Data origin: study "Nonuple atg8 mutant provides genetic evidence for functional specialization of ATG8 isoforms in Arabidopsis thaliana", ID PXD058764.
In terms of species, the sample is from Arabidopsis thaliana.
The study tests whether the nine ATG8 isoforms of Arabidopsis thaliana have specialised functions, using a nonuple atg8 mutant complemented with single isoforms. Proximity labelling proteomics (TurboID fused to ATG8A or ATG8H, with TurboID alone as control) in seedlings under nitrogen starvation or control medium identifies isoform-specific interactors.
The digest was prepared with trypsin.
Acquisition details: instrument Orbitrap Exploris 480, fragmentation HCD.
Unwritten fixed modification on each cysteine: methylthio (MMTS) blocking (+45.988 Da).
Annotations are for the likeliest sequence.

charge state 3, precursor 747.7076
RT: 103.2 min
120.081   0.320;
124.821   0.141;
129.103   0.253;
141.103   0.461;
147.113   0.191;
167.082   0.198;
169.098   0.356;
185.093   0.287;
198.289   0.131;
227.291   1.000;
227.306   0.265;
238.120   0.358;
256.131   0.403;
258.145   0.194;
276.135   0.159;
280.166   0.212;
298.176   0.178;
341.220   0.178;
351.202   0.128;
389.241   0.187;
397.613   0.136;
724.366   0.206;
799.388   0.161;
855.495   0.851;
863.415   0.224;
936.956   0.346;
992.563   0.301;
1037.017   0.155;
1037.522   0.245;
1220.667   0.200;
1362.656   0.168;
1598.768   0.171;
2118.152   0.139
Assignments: 147.113 (y1 +K), 389.241 (y3 +LE), 855.495 (y8), 992.563 (y9 +H), 1220.667 (y11 +LD), 799.388 (y14++ +CDL), 863.415 (y15++ +Q), 936.956 (y16++ +F), 1037.017 (y18++ +SI), 169.098 (b2 +AP), 256.131 (b3 +S), 129.103 (y1-H2O), 258.145 (y2-H2O), 238.120 (b3-H2O), 351.202 (b4-H2O), 141.103 (a2), 167.082 (internal-PS-H2O), 185.093 (internal-PS), 276.135 (internal-FQ), 280.166 (internal-PSI-H2O), 298.176 (internal-PSI), 120.081 (imm(F)), 1037.522 (y18++ M+1)
Possible identities:
#1 APSIFQCDLLDHPAVAQLEK [99%]
Mods: only the fixed ones
Monoisotopic mass: 2240.0970 Da
Mass error: +1.8 ppm
Matched intensity: 72%
Backbone bonds with an ion: 10 of 19
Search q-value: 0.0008